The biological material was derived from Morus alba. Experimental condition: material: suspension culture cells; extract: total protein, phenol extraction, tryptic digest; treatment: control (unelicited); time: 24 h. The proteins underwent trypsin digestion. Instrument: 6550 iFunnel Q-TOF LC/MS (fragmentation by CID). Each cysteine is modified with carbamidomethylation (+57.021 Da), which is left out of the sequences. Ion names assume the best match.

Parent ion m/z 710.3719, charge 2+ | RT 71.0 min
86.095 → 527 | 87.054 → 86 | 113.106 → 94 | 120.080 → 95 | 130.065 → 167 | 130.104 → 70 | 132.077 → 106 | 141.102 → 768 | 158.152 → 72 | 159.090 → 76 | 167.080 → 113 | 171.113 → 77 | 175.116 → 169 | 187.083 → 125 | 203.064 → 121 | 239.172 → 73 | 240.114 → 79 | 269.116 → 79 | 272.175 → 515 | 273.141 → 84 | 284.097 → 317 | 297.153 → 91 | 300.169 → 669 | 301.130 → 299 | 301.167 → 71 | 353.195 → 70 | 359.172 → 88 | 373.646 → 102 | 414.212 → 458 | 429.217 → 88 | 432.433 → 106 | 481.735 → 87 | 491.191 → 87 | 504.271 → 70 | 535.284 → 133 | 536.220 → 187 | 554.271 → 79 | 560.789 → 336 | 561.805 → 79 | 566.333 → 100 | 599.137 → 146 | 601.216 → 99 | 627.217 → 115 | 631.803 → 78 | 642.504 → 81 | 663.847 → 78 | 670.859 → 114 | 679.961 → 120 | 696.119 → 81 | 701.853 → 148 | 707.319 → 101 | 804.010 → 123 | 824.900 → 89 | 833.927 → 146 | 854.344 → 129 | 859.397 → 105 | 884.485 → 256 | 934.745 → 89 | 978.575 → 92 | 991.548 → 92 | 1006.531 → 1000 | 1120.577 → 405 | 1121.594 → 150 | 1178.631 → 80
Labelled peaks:
- 86.095: L/I immonium
- 87.054: N immonium
- 120.080: F immonium
- 159.090: W immonium
- 175.116: y1
- 272.175: a2
- 300.169: b2
- 301.130: internal WN
- 359.172: internal PNF
- 414.212: b3
- 535.284: y5
- 560.789: y10++
- 701.853: parent-NH3++
- 1006.531: y9
- 1120.577: y10
Likeliest peptide: IWNPNFLSSVSR 90%
PTMs: none | Molecular formula: C65H98N18O18 | Calculated monoisotopic mass: 1418.7306 Da | Mass error: -1.0 ppm | Source protein: acetylornithine transaminase (L484_016256, W9R2Z0) | Location: 344-355 | Precursor neutral mass: 1418.729 Da | Order not fixed by the main ion series: I1-W2, P4-L7, S8-S11